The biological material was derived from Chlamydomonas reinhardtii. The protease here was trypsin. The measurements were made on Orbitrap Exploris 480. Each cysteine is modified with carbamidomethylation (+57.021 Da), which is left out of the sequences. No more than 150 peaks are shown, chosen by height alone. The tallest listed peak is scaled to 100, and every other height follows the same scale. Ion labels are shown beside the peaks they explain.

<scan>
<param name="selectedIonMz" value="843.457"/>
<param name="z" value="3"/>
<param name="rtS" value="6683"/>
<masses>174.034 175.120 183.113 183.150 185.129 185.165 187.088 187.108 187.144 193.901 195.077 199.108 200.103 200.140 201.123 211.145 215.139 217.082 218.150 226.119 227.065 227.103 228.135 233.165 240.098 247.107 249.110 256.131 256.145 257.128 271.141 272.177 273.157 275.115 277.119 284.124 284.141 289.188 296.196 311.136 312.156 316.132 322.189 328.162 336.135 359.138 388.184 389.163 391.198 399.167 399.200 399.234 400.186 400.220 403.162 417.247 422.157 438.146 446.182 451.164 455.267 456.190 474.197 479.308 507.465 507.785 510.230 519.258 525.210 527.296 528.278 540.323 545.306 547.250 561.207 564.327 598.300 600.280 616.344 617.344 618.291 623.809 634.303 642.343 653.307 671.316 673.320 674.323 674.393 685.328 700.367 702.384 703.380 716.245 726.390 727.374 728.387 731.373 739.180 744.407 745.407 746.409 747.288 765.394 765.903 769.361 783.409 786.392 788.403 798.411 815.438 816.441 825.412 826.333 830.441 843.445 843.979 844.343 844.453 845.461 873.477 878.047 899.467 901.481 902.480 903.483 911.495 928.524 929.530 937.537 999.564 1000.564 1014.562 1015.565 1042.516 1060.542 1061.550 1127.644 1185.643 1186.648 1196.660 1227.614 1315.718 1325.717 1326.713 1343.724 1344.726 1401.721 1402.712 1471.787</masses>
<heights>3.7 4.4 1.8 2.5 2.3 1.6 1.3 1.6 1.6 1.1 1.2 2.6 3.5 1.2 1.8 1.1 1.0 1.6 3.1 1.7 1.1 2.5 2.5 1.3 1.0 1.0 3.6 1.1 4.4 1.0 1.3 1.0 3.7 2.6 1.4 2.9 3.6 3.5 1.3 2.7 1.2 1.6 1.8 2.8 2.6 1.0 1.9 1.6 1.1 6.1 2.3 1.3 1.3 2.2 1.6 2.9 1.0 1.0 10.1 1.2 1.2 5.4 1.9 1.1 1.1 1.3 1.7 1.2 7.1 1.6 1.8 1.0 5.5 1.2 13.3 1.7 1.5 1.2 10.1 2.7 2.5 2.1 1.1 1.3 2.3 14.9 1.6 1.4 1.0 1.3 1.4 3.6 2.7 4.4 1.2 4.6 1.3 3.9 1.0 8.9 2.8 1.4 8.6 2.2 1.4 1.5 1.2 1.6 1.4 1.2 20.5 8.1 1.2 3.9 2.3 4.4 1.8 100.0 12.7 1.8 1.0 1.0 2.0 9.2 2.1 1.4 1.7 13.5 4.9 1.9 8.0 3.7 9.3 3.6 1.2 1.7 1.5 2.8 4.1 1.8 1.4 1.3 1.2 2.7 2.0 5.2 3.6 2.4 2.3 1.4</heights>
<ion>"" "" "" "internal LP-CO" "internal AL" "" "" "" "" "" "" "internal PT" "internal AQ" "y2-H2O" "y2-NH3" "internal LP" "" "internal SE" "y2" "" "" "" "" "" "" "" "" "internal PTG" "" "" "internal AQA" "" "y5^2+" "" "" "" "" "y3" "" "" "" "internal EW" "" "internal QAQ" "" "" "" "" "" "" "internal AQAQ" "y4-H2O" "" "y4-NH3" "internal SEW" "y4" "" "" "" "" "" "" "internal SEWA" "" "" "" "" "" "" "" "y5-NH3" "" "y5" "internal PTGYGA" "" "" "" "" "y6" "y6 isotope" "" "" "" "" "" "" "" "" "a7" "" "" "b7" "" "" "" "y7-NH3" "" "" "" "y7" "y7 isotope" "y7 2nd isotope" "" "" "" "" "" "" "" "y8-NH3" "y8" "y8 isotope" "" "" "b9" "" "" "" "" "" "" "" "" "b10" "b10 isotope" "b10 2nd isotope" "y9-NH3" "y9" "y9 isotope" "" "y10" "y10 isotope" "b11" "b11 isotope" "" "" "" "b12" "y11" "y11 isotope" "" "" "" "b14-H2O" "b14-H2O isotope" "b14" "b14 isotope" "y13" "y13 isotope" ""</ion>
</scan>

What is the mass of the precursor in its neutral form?
Evaluating 3 × (m/z − 1.00728) gives 2527.349 Da.

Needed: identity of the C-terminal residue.
It is lysine (K).

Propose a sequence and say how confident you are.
{"LGLPTGYGAALLSEWALAQAQQAAK": "99%"}

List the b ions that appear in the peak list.
b7, b9, b10, b11, b12 and b14.

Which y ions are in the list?
y2, y3, y4, y5, y6, y7, y8, y9, y10, y11 and y13.

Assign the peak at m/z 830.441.
m/z: 830.441 | Ion: b9 | Description: the first 9 residues (LGLPTGYGA), charge 1+